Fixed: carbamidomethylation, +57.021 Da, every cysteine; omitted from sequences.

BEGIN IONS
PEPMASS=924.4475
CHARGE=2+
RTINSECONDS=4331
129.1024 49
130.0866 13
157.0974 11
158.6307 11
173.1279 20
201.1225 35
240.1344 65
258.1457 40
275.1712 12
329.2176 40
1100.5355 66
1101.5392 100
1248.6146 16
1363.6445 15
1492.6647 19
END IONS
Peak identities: 275.1712: y2 +QK; 1100.5355: y9; 201.1225: b2 +VT; 258.1457: b3 +G; 129.1024: y1-H2O; 130.0866: y1-NH3; 240.1344: b3-H2O; 173.1279: a2; 157.0974: internal GV
Plausible peptides: {"VTGVEDFPADNEWIQK": "probable"}
Formula: C83H122N20O28
Calculated mass: 1846.8737 Da
Precursor mass error: +3.6 ppm
Share of listed intensity explained: 61%
Neutral mass: 1846.880 Da

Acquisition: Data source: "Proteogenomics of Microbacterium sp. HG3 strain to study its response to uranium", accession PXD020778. The sample was obtained from Microbacterium sp. Sample details: strain: HG3. Proteins were proteolysed with trypsin. The instrument in this experiment was Q Exactive HF.